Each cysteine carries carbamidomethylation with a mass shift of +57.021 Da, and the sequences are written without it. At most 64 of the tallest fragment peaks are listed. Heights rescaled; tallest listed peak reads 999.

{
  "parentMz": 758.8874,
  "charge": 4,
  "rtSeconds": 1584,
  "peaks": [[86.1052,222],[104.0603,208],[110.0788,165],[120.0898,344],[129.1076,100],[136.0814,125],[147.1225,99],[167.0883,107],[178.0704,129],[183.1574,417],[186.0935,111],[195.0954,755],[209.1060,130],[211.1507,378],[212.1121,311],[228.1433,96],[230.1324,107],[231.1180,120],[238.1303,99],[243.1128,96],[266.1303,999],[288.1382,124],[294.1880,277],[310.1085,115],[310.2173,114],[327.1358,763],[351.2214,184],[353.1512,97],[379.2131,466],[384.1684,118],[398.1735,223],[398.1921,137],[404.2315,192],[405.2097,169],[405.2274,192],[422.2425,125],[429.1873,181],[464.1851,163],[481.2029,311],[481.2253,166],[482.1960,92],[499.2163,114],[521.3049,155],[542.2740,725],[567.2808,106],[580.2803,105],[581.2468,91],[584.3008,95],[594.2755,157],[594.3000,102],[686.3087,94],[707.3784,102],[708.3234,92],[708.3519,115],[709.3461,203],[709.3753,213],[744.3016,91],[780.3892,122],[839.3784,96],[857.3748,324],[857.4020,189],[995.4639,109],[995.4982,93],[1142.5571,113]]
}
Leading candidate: GHAIYPSMPLVPNDATLLFTNAGMVQFK, 90%
Mods: none
Calculated mass: 3031.5300 Da
Precursor mass error: -3.1 ppm
Share of listed intensity explained: 21%
Backbone bonds with an ion: 8 of 27
Precursor neutral mass: 3031.520 Da
Matched peaks: 238.1303 is a3+, 379.2131 is b4+, 404.2315 is y3-H2O+, 405.2097 is y3-NH3+, 422.2425 is y3+, 521.3049 is y4+, 542.2740 is b5+, 708.3519 is b7-H2O+, 709.3753 is y6+, 839.3784 is b8-H2O+, 857.4020 is b8+, 995.4982 is y9+, 1142.5571 is y10+

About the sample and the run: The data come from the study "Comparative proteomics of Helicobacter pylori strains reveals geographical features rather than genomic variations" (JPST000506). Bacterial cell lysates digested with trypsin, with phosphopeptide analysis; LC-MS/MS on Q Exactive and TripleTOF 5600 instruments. Sample details: organism: Helicobacter pylori. Proteins were subjected to digestion with trypsin.